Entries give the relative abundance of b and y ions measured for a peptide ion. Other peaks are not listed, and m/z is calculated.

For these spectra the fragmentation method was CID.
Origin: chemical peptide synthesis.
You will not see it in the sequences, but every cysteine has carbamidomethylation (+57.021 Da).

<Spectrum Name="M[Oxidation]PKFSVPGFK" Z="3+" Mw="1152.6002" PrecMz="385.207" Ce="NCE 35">
<peakList>
<p MZ="147.113" intensity="7" label="y1"/>
<p MZ="147.594" intensity="7" label="y2^2"/>
<p MZ="176.105" intensity="1" label="y3^2"/>
<p MZ="187.099" intensity="4" label="b3^2"/>
<p MZ="224.631" intensity="957" label="y4^2"/>
<p MZ="245.095" intensity="3" label="b2"/>
<p MZ="260.633" intensity="3" label="b4^2"/>
<p MZ="274.166" intensity="15" label="y5^2"/>
<p MZ="294.181" intensity="15" label="y2"/>
<p MZ="304.149" intensity="9" label="b5^2"/>
<p MZ="351.203" intensity="62" label="y3"/>
<p MZ="353.683" intensity="676" label="b6^2"/>
<p MZ="373.190" intensity="24" label="b3"/>
<p MZ="402.210" intensity="4" label="b7^2"/>
<p MZ="448.255" intensity="999" label="y4"/>
<p MZ="455.263" intensity="14" label="y8^2"/>
<p MZ="503.790" intensity="35" label="y9^2"/>
<p MZ="504.255" intensity="35" label="b9^2"/>
<p MZ="520.259" intensity="16" label="b4"/>
<p MZ="547.324" intensity="8" label="y5"/>
<p MZ="607.291" intensity="43" label="b5"/>
<p MZ="634.356" intensity="3" label="y6"/>
<p MZ="706.359" intensity="285" label="b6"/>
<p MZ="781.424" intensity="1" label="y7"/>
<p MZ="860.433" intensity="1" label="b8"/>
</peakList>
</Spectrum>

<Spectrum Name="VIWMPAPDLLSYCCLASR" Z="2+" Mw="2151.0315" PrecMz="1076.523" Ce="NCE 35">
<peakList>
<p MZ="333.188" intensity="26" label="y3"/>
<p MZ="399.239" intensity="478" label="b3"/>
<p MZ="446.272" intensity="23" label="y4"/>
<p MZ="530.280" intensity="308" label="b4"/>
<p MZ="565.260" intensity="5" label="y9^2"/>
<p MZ="606.303" intensity="66" label="y5"/>
<p MZ="621.802" intensity="4" label="y10^2"/>
<p MZ="627.332" intensity="47" label="b5"/>
<p MZ="679.316" intensity="5" label="y11^2"/>
<p MZ="698.369" intensity="214" label="b6"/>
<p MZ="727.842" intensity="303" label="y12^2"/>
<p MZ="763.361" intensity="13" label="y13^2"/>
<p MZ="766.333" intensity="231" label="y6"/>
<p MZ="795.422" intensity="19" label="b7"/>
<p MZ="910.449" intensity="16" label="b8"/>
<p MZ="929.397" intensity="141" label="y7"/>
<p MZ="1016.429" intensity="444" label="y8"/>
<p MZ="1023.533" intensity="84" label="b9"/>
<p MZ="1026.989" intensity="21" label="y17^2"/>
<p MZ="1129.513" intensity="173" label="y9"/>
<p MZ="1136.617" intensity="124" label="b10"/>
<p MZ="1223.649" intensity="39" label="b11"/>
<p MZ="1242.597" intensity="77" label="y10"/>
<p MZ="1357.624" intensity="21" label="y11"/>
<p MZ="1386.713" intensity="46" label="b12"/>
<p MZ="1454.677" intensity="535" label="y12"/>
<p MZ="1525.714" intensity="71" label="y13"/>
<p MZ="1546.743" intensity="10" label="b13"/>
<p MZ="1622.766" intensity="999" label="y14"/>
<p MZ="1706.774" intensity="4" label="b14"/>
<p MZ="1753.807" intensity="35" label="y15"/>
<p MZ="1819.858" intensity="9" label="b15"/>
<p MZ="1890.895" intensity="6" label="b16"/>
<p MZ="1939.886" intensity="3" label="y16"/>
<p MZ="1977.927" intensity="1" label="b17"/>
</peakList>
</Spectrum>

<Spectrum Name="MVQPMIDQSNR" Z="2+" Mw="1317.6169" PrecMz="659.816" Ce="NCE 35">
<peakList>
<p MZ="231.116" intensity="56" label="b2"/>
<p MZ="289.162" intensity="9" label="y2"/>
<p MZ="359.175" intensity="269" label="b3"/>
<p MZ="366.685" intensity="3" label="y6^2"/>
<p MZ="376.194" intensity="33" label="y3"/>
<p MZ="432.206" intensity="20" label="y7^2"/>
<p MZ="456.228" intensity="7" label="b4"/>
<p MZ="480.732" intensity="55" label="y8^2"/>
<p MZ="504.252" intensity="36" label="y4"/>
<p MZ="544.761" intensity="290" label="y9^2"/>
<p MZ="587.268" intensity="26" label="b5"/>
<p MZ="594.296" intensity="16" label="y10^2"/>
<p MZ="619.279" intensity="155" label="y5"/>
<p MZ="700.352" intensity="82" label="b6"/>
<p MZ="732.363" intensity="47" label="y6"/>
<p MZ="815.379" intensity="21" label="b7"/>
<p MZ="863.404" intensity="18" label="y7"/>
<p MZ="943.438" intensity="21" label="b8"/>
<p MZ="960.457" intensity="999" label="y8"/>
<p MZ="1030.470" intensity="12" label="b9"/>
<p MZ="1088.515" intensity="58" label="y9"/>
<p MZ="1144.513" intensity="8" label="b10"/>
</peakList>
</Spectrum>

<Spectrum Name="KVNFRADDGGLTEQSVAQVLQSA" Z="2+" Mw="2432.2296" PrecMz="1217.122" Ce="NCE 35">
<peakList>
<p MZ="342.214" intensity="1" label="b3"/>
<p MZ="418.230" intensity="13" label="y4"/>
<p MZ="489.282" intensity="11" label="b4"/>
<p MZ="517.298" intensity="22" label="y5"/>
<p MZ="587.304" intensity="7" label="b11^2"/>
<p MZ="645.357" intensity="69" label="y6"/>
<p MZ="645.383" intensity="69" label="b5"/>
<p MZ="702.349" intensity="16" label="b13^2"/>
<p MZ="716.394" intensity="66" label="y7"/>
<p MZ="716.420" intensity="66" label="b6"/>
<p MZ="766.379" intensity="22" label="b14^2"/>
<p MZ="809.895" intensity="21" label="b15^2"/>
<p MZ="815.462" intensity="25" label="y8"/>
<p MZ="831.447" intensity="335" label="b7"/>
<p MZ="859.429" intensity="56" label="b16^2"/>
<p MZ="894.947" intensity="67" label="b17^2"/>
<p MZ="902.494" intensity="31" label="y9"/>
<p MZ="946.474" intensity="999" label="b8"/>
<p MZ="958.977" intensity="235" label="b18^2"/>
<p MZ="972.985" intensity="22" label="y19^2"/>
<p MZ="1003.496" intensity="50" label="b9"/>
<p MZ="1008.511" intensity="425" label="b19^2"/>
<p MZ="1030.553" intensity="51" label="y10"/>
<p MZ="1060.517" intensity="53" label="b10"/>
<p MZ="1065.053" intensity="433" label="b20^2"/>
<p MZ="1103.540" intensity="28" label="y21^2"/>
<p MZ="1129.082" intensity="476" label="b21^2"/>
<p MZ="1159.595" intensity="26" label="y11"/>
<p MZ="1172.598" intensity="243" label="b22^2"/>
<p MZ="1173.601" intensity="240" label="b11"/>
<p MZ="1260.643" intensity="19" label="y12"/>
<p MZ="1274.649" intensity="64" label="b12"/>
<p MZ="1373.727" intensity="16" label="y13"/>
<p MZ="1403.691" intensity="252" label="b13"/>
<p MZ="1430.749" intensity="10" label="y14"/>
<p MZ="1487.770" intensity="213" label="y15"/>
<p MZ="1531.750" intensity="187" label="b14"/>
<p MZ="1602.797" intensity="47" label="y16"/>
<p MZ="1618.782" intensity="56" label="b15"/>
<p MZ="1717.824" intensity="275" label="y17"/>
<p MZ="1717.850" intensity="275" label="b16"/>
<p MZ="1788.861" intensity="206" label="y18"/>
<p MZ="1788.887" intensity="206" label="b17"/>
<p MZ="1916.946" intensity="77" label="b18"/>
<p MZ="1944.962" intensity="11" label="y19"/>
</peakList>
</Spectrum>

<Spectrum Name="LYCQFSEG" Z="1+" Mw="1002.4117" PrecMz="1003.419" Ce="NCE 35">
<peakList>
<p MZ="437.185" intensity="13" label="b3"/>
<p MZ="439.182" intensity="8" label="y4"/>
<p MZ="565.244" intensity="106" label="b4"/>
<p MZ="567.241" intensity="49" label="y5"/>
<p MZ="712.312" intensity="477" label="b5"/>
<p MZ="727.272" intensity="230" label="y6"/>
<p MZ="799.344" intensity="270" label="b6"/>
<p MZ="890.335" intensity="14" label="y7"/>
<p MZ="928.387" intensity="999" label="b7"/>
</peakList>
</Spectrum>

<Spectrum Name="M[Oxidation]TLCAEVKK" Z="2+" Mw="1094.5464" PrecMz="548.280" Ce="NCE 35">
<peakList>
<p MZ="249.090" intensity="537" label="b2"/>
<p MZ="252.163" intensity="12" label="y4^2"/>
<p MZ="275.208" intensity="214" label="y2"/>
<p MZ="362.174" intensity="233" label="b3"/>
<p MZ="374.276" intensity="337" label="y3"/>
<p MZ="424.239" intensity="205" label="y7^2"/>
<p MZ="474.763" intensity="32" label="y8^2"/>
<p MZ="475.228" intensity="88" label="b8^2"/>
<p MZ="503.319" intensity="222" label="y4"/>
<p MZ="522.205" intensity="154" label="b4"/>
<p MZ="574.356" intensity="261" label="y5"/>
<p MZ="593.242" intensity="56" label="b5"/>
<p MZ="722.285" intensity="171" label="b6"/>
<p MZ="734.387" intensity="999" label="y6"/>
<p MZ="821.353" intensity="218" label="b7"/>
<p MZ="847.471" intensity="762" label="y7"/>
<p MZ="948.518" intensity="172" label="y8"/>
<p MZ="949.448" intensity="190" label="b8"/>
</peakList>
</Spectrum>

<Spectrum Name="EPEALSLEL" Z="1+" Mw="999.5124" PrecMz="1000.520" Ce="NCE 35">
<peakList>
<p MZ="356.145" intensity="5" label="b3"/>
<p MZ="374.229" intensity="5" label="y3"/>
<p MZ="427.182" intensity="37" label="b4"/>
<p MZ="461.261" intensity="27" label="y4"/>
<p MZ="540.266" intensity="173" label="b5"/>
<p MZ="574.345" intensity="37" label="y5"/>
<p MZ="627.298" intensity="155" label="b6"/>
<p MZ="645.382" intensity="52" label="y6"/>
<p MZ="740.383" intensity="329" label="b7"/>
<p MZ="774.424" intensity="25" label="y7"/>
<p MZ="869.425" intensity="999" label="b8"/>
<p MZ="871.477" intensity="11" label="y8"/>
</peakList>
</Spectrum>

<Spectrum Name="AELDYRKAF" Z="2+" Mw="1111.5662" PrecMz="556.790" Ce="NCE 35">
<peakList>
<p MZ="166.086" intensity="25" label="y1"/>
<p MZ="201.087" intensity="188" label="b2"/>
<p MZ="237.123" intensity="51" label="y2"/>
<p MZ="261.163" intensity="3" label="y4^2"/>
<p MZ="314.171" intensity="42" label="b3"/>
<p MZ="342.695" intensity="257" label="y5^2"/>
<p MZ="365.218" intensity="65" label="y3"/>
<p MZ="400.208" intensity="75" label="y6^2"/>
<p MZ="429.198" intensity="91" label="b4"/>
<p MZ="438.732" intensity="28" label="b7^2"/>
<p MZ="456.751" intensity="999" label="y7^2"/>
<p MZ="474.251" intensity="476" label="b8^2"/>
<p MZ="521.272" intensity="215" label="y8^2"/>
<p MZ="521.319" intensity="215" label="y4"/>
<p MZ="592.261" intensity="6" label="b5"/>
<p MZ="684.383" intensity="372" label="y5"/>
<p MZ="748.362" intensity="62" label="b6"/>
<p MZ="799.410" intensity="304" label="y6"/>
<p MZ="876.457" intensity="106" label="b7"/>
<p MZ="912.494" intensity="240" label="y7"/>
<p MZ="947.495" intensity="17" label="b8"/>
<p MZ="1041.536" intensity="5" label="y8"/>
</peakList>
</Spectrum>

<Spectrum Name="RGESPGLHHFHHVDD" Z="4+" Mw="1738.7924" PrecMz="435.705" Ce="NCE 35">
<peakList>
<p MZ="134.045" intensity="37" label="y1"/>
<p MZ="172.090" intensity="2" label="b3^2"/>
<p MZ="208.091" intensity="1" label="y5^3"/>
<p MZ="214.130" intensity="48" label="b2"/>
<p MZ="215.606" intensity="39" label="b4^2"/>
<p MZ="243.103" intensity="1" label="y4^2"/>
<p MZ="249.072" intensity="90" label="y2"/>
<p MZ="257.114" intensity="3" label="y6^3"/>
<p MZ="264.132" intensity="11" label="b5^2"/>
<p MZ="292.643" intensity="7" label="b6^2"/>
<p MZ="311.633" intensity="4" label="y5^2"/>
<p MZ="324.498" intensity="6" label="b9^3"/>
<p MZ="343.172" intensity="226" label="b3"/>
<p MZ="348.140" intensity="33" label="y3"/>
<p MZ="348.486" intensity="33" label="y8^3"/>
<p MZ="349.185" intensity="12" label="b7^2"/>
<p MZ="373.521" intensity="5" label="b10^3"/>
<p MZ="385.167" intensity="43" label="y6^2"/>
<p MZ="386.181" intensity="32" label="y9^3"/>
<p MZ="405.188" intensity="27" label="y10^3"/>
<p MZ="417.714" intensity="40" label="b8^2"/>
<p MZ="419.207" intensity="23" label="b11^3"/>
<p MZ="430.204" intensity="329" label="b4"/>
<p MZ="453.696" intensity="37" label="y7^2"/>
<p MZ="464.894" intensity="214" label="b12^3"/>
<p MZ="466.550" intensity="146" label="y12^3"/>
<p MZ="485.199" intensity="26" label="y4"/>
<p MZ="486.244" intensity="54" label="b9^2"/>
<p MZ="497.917" intensity="178" label="b13^3"/>
<p MZ="509.564" intensity="6" label="y13^3"/>
<p MZ="522.226" intensity="106" label="y8^2"/>
<p MZ="527.257" intensity="3" label="b5"/>
<p MZ="536.259" intensity="999" label="b14^3"/>
<p MZ="578.768" intensity="93" label="y9^2"/>
<p MZ="584.279" intensity="64" label="b6"/>
<p MZ="607.279" intensity="253" label="y10^2"/>
<p MZ="622.258" intensity="20" label="y5"/>
<p MZ="628.308" intensity="64" label="b11^2"/>
<p MZ="655.805" intensity="389" label="y11^2"/>
<p MZ="696.837" intensity="17" label="b12^2"/>
<p MZ="697.363" intensity="35" label="b7"/>
<p MZ="699.321" intensity="14" label="y12^2"/>
<p MZ="746.371" intensity="1" label="b13^2"/>
<p MZ="769.326" intensity="12" label="y6"/>
<p MZ="834.422" intensity="8" label="b8"/>
<p MZ="906.385" intensity="9" label="y7"/>
<p MZ="1043.444" intensity="1" label="y8"/>
<p MZ="1118.549" intensity="1" label="b10"/>
</peakList>
</Spectrum>

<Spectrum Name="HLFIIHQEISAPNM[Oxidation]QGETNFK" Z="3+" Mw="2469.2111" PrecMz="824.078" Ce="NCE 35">
<peakList>
<p MZ="251.150" intensity="79" label="b2"/>
<p MZ="256.155" intensity="12" label="b4^2"/>
<p MZ="294.181" intensity="100" label="y2"/>
<p MZ="312.697" intensity="110" label="b5^2"/>
<p MZ="319.661" intensity="34" label="y5^2"/>
<p MZ="348.172" intensity="62" label="y6^2"/>
<p MZ="381.227" intensity="120" label="b6^2"/>
<p MZ="398.219" intensity="69" label="b3"/>
<p MZ="408.224" intensity="80" label="y3"/>
<p MZ="412.201" intensity="80" label="y7^2"/>
<p MZ="445.256" intensity="80" label="b7^2"/>
<p MZ="509.272" intensity="136" label="y4"/>
<p MZ="509.777" intensity="465" label="b8^2"/>
<p MZ="511.303" intensity="139" label="b4"/>
<p MZ="542.740" intensity="133" label="y9^2"/>
<p MZ="566.319" intensity="611" label="b9^2"/>
<p MZ="591.266" intensity="999" label="y10^2"/>
<p MZ="609.835" intensity="518" label="b10^2"/>
<p MZ="624.387" intensity="152" label="b5"/>
<p MZ="626.785" intensity="298" label="y11^2"/>
<p MZ="645.354" intensity="379" label="b11^2"/>
<p MZ="670.301" intensity="54" label="y12^2"/>
<p MZ="693.880" intensity="228" label="b12^2"/>
<p MZ="695.336" intensity="250" label="y6"/>
<p MZ="726.843" intensity="244" label="y13^2"/>
<p MZ="750.902" intensity="409" label="b13^2"/>
<p MZ="761.446" intensity="679" label="b6"/>
<p MZ="855.394" intensity="68" label="y15^2"/>
<p MZ="888.448" intensity="368" label="b15^2"/>
<p MZ="889.504" intensity="113" label="b7"/>
<p MZ="923.923" intensity="153" label="y16^2"/>
<p MZ="970.430" intensity="153" label="y8"/>
<p MZ="980.465" intensity="167" label="y17^2"/>
<p MZ="981.481" intensity="219" label="b17^2"/>
<p MZ="1018.547" intensity="250" label="b8"/>
<p MZ="1084.473" intensity="197" label="y9"/>
<p MZ="1089.026" intensity="219" label="b19^2"/>
<p MZ="1110.541" intensity="499" label="y19^2"/>
<p MZ="1131.631" intensity="228" label="b9"/>
<p MZ="1162.560" intensity="342" label="b20^2"/>
<p MZ="1181.526" intensity="984" label="y10"/>
<p MZ="1218.663" intensity="200" label="b10"/>
<p MZ="1252.563" intensity="180" label="y11"/>
<p MZ="1289.700" intensity="309" label="b11"/>
<p MZ="1339.595" intensity="238" label="y12"/>
<p MZ="1386.753" intensity="81" label="b12"/>
<p MZ="1452.679" intensity="59" label="y13"/>
<p MZ="1500.796" intensity="140" label="b13"/>
<p MZ="1581.721" intensity="48" label="y14"/>
</peakList>
</Spectrum>

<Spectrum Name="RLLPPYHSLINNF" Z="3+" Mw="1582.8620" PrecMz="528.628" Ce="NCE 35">
<peakList>
<p MZ="166.086" intensity="42" label="y1"/>
<p MZ="240.668" intensity="3" label="b4^2"/>
<p MZ="270.192" intensity="1" label="b2"/>
<p MZ="280.129" intensity="25" label="y2"/>
<p MZ="289.195" intensity="5" label="b5^2"/>
<p MZ="383.277" intensity="14" label="b3"/>
<p MZ="394.172" intensity="31" label="y3"/>
<p MZ="439.256" intensity="22" label="b7^2"/>
<p MZ="480.329" intensity="4" label="b4"/>
<p MZ="482.772" intensity="12" label="b8^2"/>
<p MZ="504.251" intensity="4" label="y8^2"/>
<p MZ="507.256" intensity="14" label="y4"/>
<p MZ="539.314" intensity="122" label="b9^2"/>
<p MZ="577.382" intensity="2" label="b5"/>
<p MZ="595.856" intensity="511" label="b10^2"/>
<p MZ="601.304" intensity="3" label="y10^2"/>
<p MZ="652.877" intensity="366" label="b11^2"/>
<p MZ="657.846" intensity="1" label="y11^2"/>
<p MZ="707.372" intensity="4" label="y6"/>
<p MZ="709.899" intensity="999" label="b12^2"/>
<p MZ="740.445" intensity="11" label="b6"/>
<p MZ="844.431" intensity="2" label="y7"/>
<p MZ="877.504" intensity="1" label="b7"/>
<p MZ="1077.620" intensity="1" label="b9"/>
<p MZ="1190.704" intensity="1" label="b10"/>
</peakList>
</Spectrum>

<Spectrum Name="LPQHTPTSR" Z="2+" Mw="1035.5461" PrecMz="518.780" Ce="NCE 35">
<peakList>
<p MZ="175.119" intensity="16" label="y1"/>
<p MZ="211.144" intensity="43" label="b2"/>
<p MZ="230.629" intensity="1" label="y4^2"/>
<p MZ="262.151" intensity="5" label="y2"/>
<p MZ="281.153" intensity="8" label="y5^2"/>
<p MZ="339.203" intensity="46" label="b3"/>
<p MZ="349.683" intensity="100" label="y6^2"/>
<p MZ="363.199" intensity="27" label="y3"/>
<p MZ="388.208" intensity="9" label="b7^2"/>
<p MZ="413.712" intensity="137" label="y7^2"/>
<p MZ="431.725" intensity="3" label="b8^2"/>
<p MZ="460.251" intensity="427" label="y4"/>
<p MZ="462.238" intensity="999" label="y8^2"/>
<p MZ="476.262" intensity="119" label="b4"/>
<p MZ="561.299" intensity="342" label="y5"/>
<p MZ="577.309" intensity="146" label="b5"/>
<p MZ="674.362" intensity="1" label="b6"/>
<p MZ="698.358" intensity="500" label="y6"/>
<p MZ="775.410" intensity="2" label="b7"/>
<p MZ="826.417" intensity="197" label="y7"/>
<p MZ="862.442" intensity="12" label="b8"/>
<p MZ="923.469" intensity="14" label="y8"/>
</peakList>
</Spectrum>

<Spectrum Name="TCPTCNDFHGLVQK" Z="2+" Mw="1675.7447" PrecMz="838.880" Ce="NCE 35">
<peakList>
<p MZ="262.086" intensity="17" label="b2"/>
<p MZ="275.171" intensity="13" label="y2"/>
<p MZ="359.138" intensity="5" label="b3"/>
<p MZ="374.240" intensity="24" label="y3"/>
<p MZ="414.740" intensity="1" label="y7^2"/>
<p MZ="460.186" intensity="4" label="b4"/>
<p MZ="472.253" intensity="1" label="y8^2"/>
<p MZ="487.324" intensity="9" label="y4"/>
<p MZ="529.275" intensity="1" label="y9^2"/>
<p MZ="544.345" intensity="65" label="y5"/>
<p MZ="567.211" intensity="1" label="b9^2"/>
<p MZ="595.721" intensity="1" label="b10^2"/>
<p MZ="609.290" intensity="22" label="y10^2"/>
<p MZ="620.217" intensity="4" label="b5"/>
<p MZ="652.263" intensity="5" label="b11^2"/>
<p MZ="659.814" intensity="16" label="y11^2"/>
<p MZ="681.404" intensity="41" label="y6"/>
<p MZ="701.798" intensity="7" label="b12^2"/>
<p MZ="708.340" intensity="999" label="y12^2"/>
<p MZ="734.260" intensity="6" label="b6"/>
<p MZ="765.827" intensity="12" label="b13^2"/>
<p MZ="788.356" intensity="34" label="y13^2"/>
<p MZ="828.473" intensity="50" label="y7"/>
<p MZ="849.287" intensity="7" label="b7"/>
<p MZ="943.500" intensity="26" label="y8"/>
<p MZ="996.355" intensity="5" label="b8"/>
<p MZ="1057.542" intensity="35" label="y9"/>
<p MZ="1133.414" intensity="44" label="b9"/>
<p MZ="1190.435" intensity="10" label="b10"/>
<p MZ="1217.573" intensity="30" label="y10"/>
<p MZ="1303.519" intensity="35" label="b11"/>
<p MZ="1318.621" intensity="12" label="y11"/>
<p MZ="1402.588" intensity="49" label="b12"/>
<p MZ="1415.674" intensity="146" label="y12"/>
<p MZ="1530.646" intensity="11" label="b13"/>
</peakList>
</Spectrum>

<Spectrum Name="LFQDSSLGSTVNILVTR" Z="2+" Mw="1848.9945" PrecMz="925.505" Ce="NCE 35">
<peakList>
<p MZ="261.160" intensity="4" label="b2"/>
<p MZ="276.167" intensity="55" label="y2"/>
<p MZ="375.235" intensity="150" label="y3"/>
<p MZ="389.218" intensity="21" label="b3"/>
<p MZ="458.285" intensity="4" label="y8^2"/>
<p MZ="488.319" intensity="393" label="y4"/>
<p MZ="504.245" intensity="38" label="b4"/>
<p MZ="530.311" intensity="11" label="y10^2"/>
<p MZ="586.854" intensity="1" label="y11^2"/>
<p MZ="591.277" intensity="43" label="b5"/>
<p MZ="601.403" intensity="68" label="y5"/>
<p MZ="630.370" intensity="1" label="y12^2"/>
<p MZ="678.309" intensity="54" label="b6"/>
<p MZ="715.446" intensity="302" label="y6"/>
<p MZ="791.393" intensity="208" label="b7"/>
<p MZ="795.428" intensity="114" label="y15^2"/>
<p MZ="814.515" intensity="198" label="y7"/>
<p MZ="848.415" intensity="104" label="b8"/>
<p MZ="868.963" intensity="17" label="y16^2"/>
<p MZ="915.562" intensity="211" label="y8"/>
<p MZ="935.447" intensity="28" label="b9"/>
<p MZ="1002.594" intensity="300" label="y9"/>
<p MZ="1036.495" intensity="27" label="b10"/>
<p MZ="1059.616" intensity="999" label="y10"/>
<p MZ="1135.563" intensity="33" label="b11"/>
<p MZ="1172.700" intensity="243" label="y11"/>
<p MZ="1249.606" intensity="33" label="b12"/>
<p MZ="1259.732" intensity="112" label="y12"/>
<p MZ="1346.764" intensity="101" label="y13"/>
<p MZ="1362.690" intensity="175" label="b13"/>
<p MZ="1461.791" intensity="72" label="y14"/>
<p MZ="1475.774" intensity="111" label="b14"/>
<p MZ="1574.842" intensity="72" label="b15"/>
<p MZ="1589.849" intensity="8" label="y15"/>
<p MZ="1675.890" intensity="13" label="b16"/>
</peakList>
</Spectrum>